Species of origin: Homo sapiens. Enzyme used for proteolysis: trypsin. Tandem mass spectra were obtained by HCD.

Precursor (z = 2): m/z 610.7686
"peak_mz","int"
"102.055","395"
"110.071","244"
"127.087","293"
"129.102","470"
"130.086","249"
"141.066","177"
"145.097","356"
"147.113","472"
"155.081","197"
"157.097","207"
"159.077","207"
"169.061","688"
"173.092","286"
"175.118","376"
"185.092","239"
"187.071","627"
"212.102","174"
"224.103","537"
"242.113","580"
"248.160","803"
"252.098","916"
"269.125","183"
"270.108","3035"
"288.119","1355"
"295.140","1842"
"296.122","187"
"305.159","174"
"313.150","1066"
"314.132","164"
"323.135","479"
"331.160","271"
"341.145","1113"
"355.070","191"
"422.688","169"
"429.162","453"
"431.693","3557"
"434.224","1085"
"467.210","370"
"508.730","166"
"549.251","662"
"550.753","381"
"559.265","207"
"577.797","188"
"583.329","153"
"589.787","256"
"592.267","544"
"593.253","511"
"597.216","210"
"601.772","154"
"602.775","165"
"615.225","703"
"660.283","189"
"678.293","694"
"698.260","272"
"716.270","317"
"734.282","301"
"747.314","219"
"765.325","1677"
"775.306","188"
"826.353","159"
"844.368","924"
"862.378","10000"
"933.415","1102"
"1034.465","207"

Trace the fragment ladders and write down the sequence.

Given a precursor m/z of 610.7686 and a charge of 2+, the neutral mass equals 1219.523 Da.

y series from the C-terminal end, starting value H2O + H+ (19.018):
y1 147.113: +128.095 = K
y2 248.160: +101.047 = T
y? 434.224: +186.064 = maybe W, or A + D, or E + G; order not shown
y? 549.251: +115.027 = a gap consistent with D
y? 678.293: +129.042 = E
y? 765.325: +87.032 = S
y? 862.378: +97.053 = P
y? 933.415: +71.037 = A
y? 1034.465: +101.050 = T
From the last y ion up to MH+: 186.06 = maybe W, or A + D, or E + G; order not shown

b series, read from the N-terminus, beginning at a proton (1.007):
b? 187.071: +186.064 = maybe W, or A + D, or E + G; order not shown
b? 288.119: +101.048 = T

Sequence with mass gaps: <gap 186.064>TAPSE<gap 115.027><gap 186.064>TK.

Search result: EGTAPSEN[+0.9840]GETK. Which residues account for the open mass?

The gap of 186.064 is EG, calculated 186.064.
The gap of 115.027 is N[+0.9840], calculated 115.027.
The gap of 186.064 is GE, calculated 186.064.
The peptide's calculated mass is 1219.520 Da.

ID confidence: 99%
Matched peaks: y(1) at 147.113, y(2) at 248.160, y(4) at 434.224, y(5) at 549.251, y(6) at 678.293, y(7) at 765.325, y(8) at 862.378, y(8)++ at 431.693, y(9) at 933.415, y(9)++ at 467.210, y(10) at 1034.465, b(2) at 187.071, b(3) at 288.119, y(1)-H2O at 129.102, y(1)-NH3 at 130.086, y(6)-H2O at 660.283, y(7)-H2O at 747.314, y(8)-H2O at 844.368, y(8)-H2O++ at 422.688, y(10)-H2O++ at 508.730, b(2)-H2O at 169.061, b(3)-H2O at 270.108, b(4)-H2O at 341.145, a(1) at 102.055, a(2) at 159.077, int TA-CO at 145.097, int TA-H2O at 155.081, int PS-CO at 157.097, int TA at 173.092, int PS at 185.092, int PSE-H2O at 296.122, int PSE at 314.132, int PSEN[+0.9840] at 429.162, int PSEN[+0.9840]GE at 615.225